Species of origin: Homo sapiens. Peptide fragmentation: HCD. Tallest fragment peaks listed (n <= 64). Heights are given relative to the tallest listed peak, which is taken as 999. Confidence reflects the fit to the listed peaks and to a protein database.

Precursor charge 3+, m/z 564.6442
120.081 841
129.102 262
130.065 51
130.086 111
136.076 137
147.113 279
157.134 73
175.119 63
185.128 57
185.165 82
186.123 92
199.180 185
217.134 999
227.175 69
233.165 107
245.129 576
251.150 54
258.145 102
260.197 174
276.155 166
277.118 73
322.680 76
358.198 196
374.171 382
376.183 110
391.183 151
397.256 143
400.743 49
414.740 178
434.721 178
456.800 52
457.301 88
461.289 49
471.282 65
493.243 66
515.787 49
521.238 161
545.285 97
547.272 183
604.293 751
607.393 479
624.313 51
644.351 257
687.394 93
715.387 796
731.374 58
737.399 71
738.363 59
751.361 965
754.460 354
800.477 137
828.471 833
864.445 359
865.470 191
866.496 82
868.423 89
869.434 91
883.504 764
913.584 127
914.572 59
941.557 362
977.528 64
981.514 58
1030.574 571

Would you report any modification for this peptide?
No.

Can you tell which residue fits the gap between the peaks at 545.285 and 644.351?
With a residue mass of 99.068, valine (V) matches the gap of 99.066.

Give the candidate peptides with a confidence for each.
* SRPFGVALLFGGVDEK [very strong, 99%]

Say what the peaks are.
120.081 is F immonium; 129.102 is y1-H2O+; 130.086 is y1-NH3+; 147.113 is y1+; 157.134 is internal AL-CO; 185.128 is internal AL; 199.180 is internal LL-CO; 217.134 is internal PF-CO; 227.175 is internal LL; 245.129 is internal PF; 258.145 is y2-H2O+; 276.155 is y2+; 322.680 is b6++; 358.198 is b7++; 376.183 is y7++; 391.183 is y3+; 414.740 is b8++; 471.282 is b9++; 515.787 is y10-H2O++; 545.285 is b5+; 547.272 is y5+; 604.293 is y6+; 644.351 is b6+; 687.394 is a7+; 715.387 is b7+; 751.361 is y7+; 800.477 is a8+; 828.471 is b8+; 864.445 is y8+; 941.557 is b9+; 977.528 is y9+

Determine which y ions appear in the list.
y1, y2, y3, y5, y6, y7, y8 and y9.